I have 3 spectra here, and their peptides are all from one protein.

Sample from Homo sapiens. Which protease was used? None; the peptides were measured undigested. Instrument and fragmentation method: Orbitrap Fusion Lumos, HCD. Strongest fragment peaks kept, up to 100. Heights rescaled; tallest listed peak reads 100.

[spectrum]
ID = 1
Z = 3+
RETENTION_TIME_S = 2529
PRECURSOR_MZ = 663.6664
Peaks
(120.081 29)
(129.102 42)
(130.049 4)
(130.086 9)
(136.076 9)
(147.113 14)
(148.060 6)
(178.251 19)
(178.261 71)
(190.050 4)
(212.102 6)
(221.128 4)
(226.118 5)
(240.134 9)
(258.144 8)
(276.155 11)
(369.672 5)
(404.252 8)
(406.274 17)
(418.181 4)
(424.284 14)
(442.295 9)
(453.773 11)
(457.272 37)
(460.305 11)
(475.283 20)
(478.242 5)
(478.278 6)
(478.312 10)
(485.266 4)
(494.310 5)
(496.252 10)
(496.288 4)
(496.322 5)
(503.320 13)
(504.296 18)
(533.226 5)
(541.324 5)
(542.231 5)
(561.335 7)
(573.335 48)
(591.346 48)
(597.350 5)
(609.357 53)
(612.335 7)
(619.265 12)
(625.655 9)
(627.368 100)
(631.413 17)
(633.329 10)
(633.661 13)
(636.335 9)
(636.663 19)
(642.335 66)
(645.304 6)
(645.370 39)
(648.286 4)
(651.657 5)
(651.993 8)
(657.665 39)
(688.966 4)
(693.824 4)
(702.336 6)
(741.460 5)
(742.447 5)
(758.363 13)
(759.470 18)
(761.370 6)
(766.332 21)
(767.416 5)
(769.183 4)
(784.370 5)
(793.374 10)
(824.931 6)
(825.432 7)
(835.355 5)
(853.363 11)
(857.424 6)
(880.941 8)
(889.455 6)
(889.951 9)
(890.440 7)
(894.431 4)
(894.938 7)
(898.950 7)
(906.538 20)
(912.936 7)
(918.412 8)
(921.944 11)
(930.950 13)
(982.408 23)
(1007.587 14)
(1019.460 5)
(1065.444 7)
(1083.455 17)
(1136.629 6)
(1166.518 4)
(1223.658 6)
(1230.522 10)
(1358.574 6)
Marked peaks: 120.08: F immonium, 129.10: y1-18, 130.09: y1-17, 147.11: y1, 258.14: y2-18, 276.16: y2, 404.25: y3, 418.18: b6-18^2+, 453.77: y7^2+, 503.32: y4, 504.30: y8^2+, 533.23: b8-18^2+, 542.23: b8^2+, 612.34: y10^2+, 619.27: b4, 631.41: y5, 642.34: precursor-64^3+, 657.67: precursor-18^3+, 702.34: b5-64, 741.46: y6-18, 742.45: y6-17, 759.47: y6, 766.33: b5, 784.37: b12-18^2+, 793.37: b12^2+, 835.36: b6-18, 853.36: b6, 857.42: b13^2+, 906.54: y7, 912.94: b14-18^2+, 918.41: b7-64, 921.94: b14^2+, 982.41: b7, 1007.59: y8, 1019.46: b8-64, 1065.44: b8-18, 1083.46: b8, 1136.63: y9, 1166.52: b9-64, 1223.66: y10, 1230.52: b9, 1358.57: b10
Call: M[+15.9949]REWFSETFQKVKEK
Estimated confidence: 0.98

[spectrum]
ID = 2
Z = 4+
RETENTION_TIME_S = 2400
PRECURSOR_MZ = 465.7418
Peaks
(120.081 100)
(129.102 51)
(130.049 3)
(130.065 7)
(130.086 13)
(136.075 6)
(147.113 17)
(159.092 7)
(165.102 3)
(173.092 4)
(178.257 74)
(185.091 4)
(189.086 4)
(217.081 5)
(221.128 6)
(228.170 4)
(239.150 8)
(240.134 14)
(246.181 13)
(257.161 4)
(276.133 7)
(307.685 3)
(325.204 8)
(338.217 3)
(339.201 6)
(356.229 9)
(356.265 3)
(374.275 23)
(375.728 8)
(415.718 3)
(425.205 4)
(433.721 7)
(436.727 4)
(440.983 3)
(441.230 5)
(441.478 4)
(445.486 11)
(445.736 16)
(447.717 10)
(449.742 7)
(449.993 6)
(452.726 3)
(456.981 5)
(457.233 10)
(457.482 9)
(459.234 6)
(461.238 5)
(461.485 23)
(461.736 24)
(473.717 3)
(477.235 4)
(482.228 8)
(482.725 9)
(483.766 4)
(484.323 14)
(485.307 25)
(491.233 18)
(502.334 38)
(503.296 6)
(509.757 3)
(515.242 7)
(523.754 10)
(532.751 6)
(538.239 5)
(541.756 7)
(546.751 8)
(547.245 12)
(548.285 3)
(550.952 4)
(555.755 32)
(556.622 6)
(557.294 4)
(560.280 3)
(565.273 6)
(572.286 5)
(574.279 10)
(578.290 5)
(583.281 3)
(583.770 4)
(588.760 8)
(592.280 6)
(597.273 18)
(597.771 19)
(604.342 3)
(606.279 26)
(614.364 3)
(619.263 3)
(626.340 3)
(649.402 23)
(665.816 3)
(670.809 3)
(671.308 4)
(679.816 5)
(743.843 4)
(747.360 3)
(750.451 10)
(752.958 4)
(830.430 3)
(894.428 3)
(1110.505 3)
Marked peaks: 120.08: F immonium, 129.10: y1-18, 130.09: y1-17, 147.11: y1, 159.09: W immonium, 189.09: SE-28 internal, 217.08: SE internal, 228.17: y2-18, 246.18: y2, 257.16: QK internal, 276.13: FQ internal, 325.20: y5^2+, 356.23: QKV internal, 356.27: y3-18, 374.28: y3, 375.73: y6^2+, 433.72: y13^4+, 447.72: b6^2+, 449.74: precursor-64^4+, 449.99: precursor-64^4+ 13C, 461.24: precursor-18^4+, 461.49: precursor-17^4+, 461.74: precursor-17^4+ 13C, 482.23: b7-18^2+, 482.73: b7-17^2+, 483.77: y8^2+, 484.32: y4-18, 485.31: y4-17, 491.23: b7^2+, 502.33: y4, 503.30: FQKV internal, 546.75: b8-18^2+, 547.25: b8-17^2+, 555.76: b8^2+, 557.29: y9^2+, 597.27: b9-18^2+, 597.77: b9-17^2+, 606.28: b9^2+, 619.26: M[+15.9949]REW internal, 649.40: y5, 670.81: b10-18^2+, 671.31: b10-18^2+ 13C, 679.82: b10^2+, 743.84: b11^2+, 747.36: b5, 750.45: y6, 830.43: b6-64, 894.43: b6, 1110.51: b8
Call: KM[+15.9949]REWFSETFQKVK
Estimated confidence: 0.99

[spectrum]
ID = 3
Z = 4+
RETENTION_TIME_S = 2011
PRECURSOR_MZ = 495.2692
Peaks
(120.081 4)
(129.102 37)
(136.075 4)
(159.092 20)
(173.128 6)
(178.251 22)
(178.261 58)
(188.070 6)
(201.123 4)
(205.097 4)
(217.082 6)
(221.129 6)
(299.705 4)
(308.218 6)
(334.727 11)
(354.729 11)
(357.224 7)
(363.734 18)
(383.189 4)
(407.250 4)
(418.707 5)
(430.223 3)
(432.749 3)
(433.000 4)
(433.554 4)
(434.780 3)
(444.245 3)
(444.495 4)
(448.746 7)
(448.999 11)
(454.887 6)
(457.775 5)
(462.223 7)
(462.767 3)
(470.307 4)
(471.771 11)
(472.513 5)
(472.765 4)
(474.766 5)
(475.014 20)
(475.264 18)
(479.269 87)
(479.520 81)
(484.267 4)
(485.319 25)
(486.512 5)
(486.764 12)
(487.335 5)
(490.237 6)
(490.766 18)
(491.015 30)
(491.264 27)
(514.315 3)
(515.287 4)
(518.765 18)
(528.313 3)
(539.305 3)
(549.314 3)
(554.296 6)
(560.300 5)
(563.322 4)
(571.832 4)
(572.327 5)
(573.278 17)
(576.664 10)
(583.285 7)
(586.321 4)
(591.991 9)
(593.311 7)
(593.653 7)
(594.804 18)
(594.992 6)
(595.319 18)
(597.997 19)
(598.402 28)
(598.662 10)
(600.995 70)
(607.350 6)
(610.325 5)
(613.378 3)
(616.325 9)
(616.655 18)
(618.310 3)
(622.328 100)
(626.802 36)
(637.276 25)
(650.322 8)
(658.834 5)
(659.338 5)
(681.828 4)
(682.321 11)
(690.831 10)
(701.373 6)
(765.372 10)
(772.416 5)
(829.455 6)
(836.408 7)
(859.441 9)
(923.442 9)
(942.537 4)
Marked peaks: 159.09: W immonium, 173.13: a2, 201.12: b2, 205.10: y1, 299.71: b5^2+, 354.73: b6-18^2+, 357.22: b3, 363.73: b6^2+, 383.19: y5^2+, 407.25: b7^2+, 418.71: y6^2+, 430.22: y7-64^2+, 462.22: y7^2+, 462.77: b8-18^2+, 470.31: b4, 471.77: b8^2+, 479.27: precursor-64^4+, 479.52: precursor-64^4+ 13C, 485.32: SRIK internal, 486.76: y8-64^2+, 490.24: y3, 490.77: precursor-18^4+, 491.02: precursor-17^4+, 491.26: precursor-17^4+ 13C, 518.77: y8^2+, 528.31: b9^2+, 563.32: b10-17^2+, 571.83: b10^2+, 573.28: y4-64, 583.29: y9^2+, 591.99: b15^3+, 593.31: y14^3+, 594.80: y10-64^2+, 598.40: b5, 607.35: b11^2+, 622.33: y15^3+, 626.80: y10^2+, 637.28: y4, 658.83: y11-64^2+, 659.34: y11-64^2+ 13C, 681.83: y11-18^2+, 682.32: y11-17^2+, 690.83: y11^2+, 701.37: y5-64, 765.37: y5, 836.41: y6, 859.44: y7-64, 923.44: y7, 942.54: b8
Call: ISRIKQSELSAKM[+15.9949]REW
Estimated confidence: 0.99

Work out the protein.
Apolipoprotein C-I (APOC1, P02654).

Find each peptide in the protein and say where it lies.
ISRIKQSELSAKMREW (52-67), KMREWFSETFQKVK (63-76), MREWFSETFQKVKEK (64-78).

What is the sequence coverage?
The coverage comes to 27 of 83 residues, or 33%.